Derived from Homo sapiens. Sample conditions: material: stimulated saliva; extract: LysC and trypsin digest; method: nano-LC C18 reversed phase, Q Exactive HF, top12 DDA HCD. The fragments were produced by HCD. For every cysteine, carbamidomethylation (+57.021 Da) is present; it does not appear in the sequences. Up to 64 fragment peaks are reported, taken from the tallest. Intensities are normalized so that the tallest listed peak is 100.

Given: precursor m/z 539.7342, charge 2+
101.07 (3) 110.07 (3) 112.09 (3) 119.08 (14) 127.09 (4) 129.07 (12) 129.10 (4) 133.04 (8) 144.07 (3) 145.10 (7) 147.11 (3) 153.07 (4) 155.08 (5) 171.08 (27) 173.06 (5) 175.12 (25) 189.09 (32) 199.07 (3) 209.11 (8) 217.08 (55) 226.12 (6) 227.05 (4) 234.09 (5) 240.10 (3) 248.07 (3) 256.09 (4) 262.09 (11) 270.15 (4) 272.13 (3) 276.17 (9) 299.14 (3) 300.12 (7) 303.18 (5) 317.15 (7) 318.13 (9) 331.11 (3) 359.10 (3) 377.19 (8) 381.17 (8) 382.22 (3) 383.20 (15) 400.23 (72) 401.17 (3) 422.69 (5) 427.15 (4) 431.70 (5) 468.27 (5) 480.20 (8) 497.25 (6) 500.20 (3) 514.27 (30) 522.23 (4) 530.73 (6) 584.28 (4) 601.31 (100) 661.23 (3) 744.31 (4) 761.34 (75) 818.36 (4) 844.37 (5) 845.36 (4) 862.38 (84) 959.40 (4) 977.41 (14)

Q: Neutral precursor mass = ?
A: The neutral mass is 1077.454 Da, from (m/z − 1.00728) × 2.

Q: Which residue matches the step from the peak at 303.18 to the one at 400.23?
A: Gap: 97.05 | Match: proline (P) | Residue mass: 97.05

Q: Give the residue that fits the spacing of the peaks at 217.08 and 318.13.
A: A residue mass of 101.05, that of threonine (T), matches the observed gap of 101.05.

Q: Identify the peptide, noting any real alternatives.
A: TDTCSNPQR (prob. 0.99)

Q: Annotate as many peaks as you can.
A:
175.12	y1+
303.18	y2+
400.23	y3+
514.27	y4+
601.31	y5+
761.34	y6+
381.17	y6++
862.38	y7+
431.70	y7++
977.41	y8+
217.08	b2+
318.13	b3+
382.22	y3-H2O+
383.20	y3-NH3+
497.25	y4-NH3+
584.28	y5-NH3+
744.31	y6-NH3+
844.37	y7-H2O+
845.36	y7-NH3+
422.69	y7-H2O++
959.40	y8-H2O+
480.20	y8-H2O++
199.07	b2-H2O+
300.12	b3-H2O+
661.23	b6-H2O+
189.09	a2+
530.73	prec-H2O++
226.12	internal-PQ
234.09	internal-TC-CO
248.07	internal-CS
262.09	internal-TC
299.14	internal-SNP
101.07	immonium Q
112.09	immonium R-NH3
133.04	immonium C(cam)

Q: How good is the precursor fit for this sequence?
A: Computed m/z 539.7327, giving +2.7 ppm error.